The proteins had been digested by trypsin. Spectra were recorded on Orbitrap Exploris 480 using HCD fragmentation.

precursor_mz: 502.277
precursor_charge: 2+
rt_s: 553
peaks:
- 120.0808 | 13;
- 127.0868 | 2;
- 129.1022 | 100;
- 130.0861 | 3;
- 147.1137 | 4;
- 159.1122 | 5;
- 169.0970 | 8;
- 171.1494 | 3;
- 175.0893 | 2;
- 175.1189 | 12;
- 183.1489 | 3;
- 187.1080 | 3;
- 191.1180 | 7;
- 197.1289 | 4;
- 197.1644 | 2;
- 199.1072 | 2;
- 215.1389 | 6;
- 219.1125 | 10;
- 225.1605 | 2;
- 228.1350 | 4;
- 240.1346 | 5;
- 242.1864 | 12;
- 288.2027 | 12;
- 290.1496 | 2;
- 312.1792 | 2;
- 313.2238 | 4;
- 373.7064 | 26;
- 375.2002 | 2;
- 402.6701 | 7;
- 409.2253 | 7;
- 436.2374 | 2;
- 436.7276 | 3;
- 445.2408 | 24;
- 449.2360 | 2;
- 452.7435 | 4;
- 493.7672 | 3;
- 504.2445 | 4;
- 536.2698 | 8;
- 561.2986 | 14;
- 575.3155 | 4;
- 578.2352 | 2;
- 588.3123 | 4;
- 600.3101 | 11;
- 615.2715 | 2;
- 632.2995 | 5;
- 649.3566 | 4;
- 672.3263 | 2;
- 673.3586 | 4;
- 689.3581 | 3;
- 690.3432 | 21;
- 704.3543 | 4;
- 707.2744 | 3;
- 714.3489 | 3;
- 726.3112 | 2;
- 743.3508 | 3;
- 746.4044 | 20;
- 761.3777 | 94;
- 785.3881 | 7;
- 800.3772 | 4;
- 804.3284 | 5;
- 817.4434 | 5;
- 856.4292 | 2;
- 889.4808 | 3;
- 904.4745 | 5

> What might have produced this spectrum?
#1 VSAPLSHHR (confidence 0.99)

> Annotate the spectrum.
| m/z | ion |
|---|---|
| 373.7064 | y6++ |
| 746.4044 | y6+ |
| 175.1189 | y1+ |
| 169.0970 | b2-H2O+ |
| 536.2698 | y4+ |
| 409.2253 | y7++ |
| 240.1346 | b3-H2O+ |
| 817.4434 | y7+ |
| 904.4745 | y8+ |
| 159.1122 | a2+ |
| 452.7435 | y8++ |
| 649.3566 | y5+ |
| 187.1080 | b2+ |
| 493.7672 | p-NH3++ |
| 449.2360 | y3+ |
| 312.1792 | y2+ |

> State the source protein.
Histidine-rich calcium-binding protein (Hrc, Q9WVE4), residues 590 to 598.